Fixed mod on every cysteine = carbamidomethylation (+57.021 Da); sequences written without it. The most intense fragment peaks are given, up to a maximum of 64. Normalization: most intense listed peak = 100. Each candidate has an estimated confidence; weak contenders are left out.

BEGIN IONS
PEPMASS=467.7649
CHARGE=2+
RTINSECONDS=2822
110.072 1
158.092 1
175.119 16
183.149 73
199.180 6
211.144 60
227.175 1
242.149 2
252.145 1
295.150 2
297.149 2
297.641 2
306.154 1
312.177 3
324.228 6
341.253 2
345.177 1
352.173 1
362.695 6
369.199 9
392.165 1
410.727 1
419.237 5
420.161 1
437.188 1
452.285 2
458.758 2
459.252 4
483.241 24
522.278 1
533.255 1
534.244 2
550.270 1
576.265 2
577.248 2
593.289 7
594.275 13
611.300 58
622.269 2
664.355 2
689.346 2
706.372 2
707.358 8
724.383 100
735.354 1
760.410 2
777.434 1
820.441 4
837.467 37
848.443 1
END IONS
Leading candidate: PLIQNGHR
Estimated confidence: 99%
Elemental formula: C40H67N15O11; Monoisotopic mass: 933.5144 Da; Precursor mass error: +0.9 ppm; Intensity explained: 92%; Precursor neutral mass: 933.515 Da; Stretches of unproven order: none
Peaks accounted for: Imm-H (110.072), y1-NH3 (158.092), y1 (175.119), a2 (183.149), int LI-CO (199.180), b2 (211.144), int LI (227.175), int IQ (242.149), y2-NH3 (295.150), y5-NH3²⁺ (297.641), y5²⁺ (306.154), y2 (312.177), b3 (324.228), y3-NH3 (352.173), y6²⁺ (362.695), y3 (369.199), y7-NH3²⁺ (410.727), y7²⁺ (419.237), int QNGH (437.188), b4 (452.285), prec-H2O²⁺ (458.758), prec-NH3²⁺ (459.252), y4 (483.241), y5-NH3 (594.275), y5 (611.300), y6-NH3 (707.358), y6 (724.383), b7 (760.410), y7-NH3 (820.441), y7 (837.467)

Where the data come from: The sample was sourced from Homo sapiens. The fragments were produced by HCD.